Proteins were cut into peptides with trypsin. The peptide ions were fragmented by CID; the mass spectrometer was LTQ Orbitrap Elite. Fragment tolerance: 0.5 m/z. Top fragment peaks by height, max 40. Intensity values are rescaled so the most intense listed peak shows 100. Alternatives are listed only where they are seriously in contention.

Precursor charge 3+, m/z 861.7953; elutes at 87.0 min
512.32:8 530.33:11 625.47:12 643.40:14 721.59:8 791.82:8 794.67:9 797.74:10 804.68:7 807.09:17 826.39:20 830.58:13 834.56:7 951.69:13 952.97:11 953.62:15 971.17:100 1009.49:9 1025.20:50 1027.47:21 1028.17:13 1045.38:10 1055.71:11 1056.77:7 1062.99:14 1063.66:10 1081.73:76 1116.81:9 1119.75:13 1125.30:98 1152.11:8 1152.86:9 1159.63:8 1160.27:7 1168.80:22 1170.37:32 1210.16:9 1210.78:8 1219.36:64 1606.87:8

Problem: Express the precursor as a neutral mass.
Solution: It is 2582.364 Da, since (m/z − 1.00728) × 3 gives that value.

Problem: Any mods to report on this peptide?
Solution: No reportable modification.

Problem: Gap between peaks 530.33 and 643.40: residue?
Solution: They sit 113.07 apart, and that matches leucine or isoleucine (L/I) (residue mass 113.08).

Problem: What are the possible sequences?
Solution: MITLAIPVNKPGRFESFFLSSTQ
Posterior probability: 99%

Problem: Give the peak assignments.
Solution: b5-H2O at 512.32, b5 at 530.33, b6-H2O at 625.47, b6 at 643.40, b19+++ at 721.59, b15++ at 834.56, b17++ at 951.69, b9 at 953.62, y17++ at 971.17, b18++ at 1025.20, y9-H2O or y18++ at 1027.47, y9 at 1045.38, y19++ at 1062.99, b19++ or b10 at 1081.73, y20++ at 1119.75, b20++ at 1125.30, b21-H2O++ at 1159.63, b21++ at 1168.80, y21++ at 1170.37, b22-H2O++ at 1210.16, b22++ at 1219.36

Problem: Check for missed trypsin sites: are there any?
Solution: 1, C-terminal to R13.

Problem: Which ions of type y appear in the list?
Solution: y9, y17, y19, y20 and y21.

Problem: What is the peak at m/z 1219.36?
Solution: The ion b22++ gives the peak at m/z 1219.36; it corresponds to the first 22 residues (MITLAIPVNKPGRFESFFLSST), charge 2+.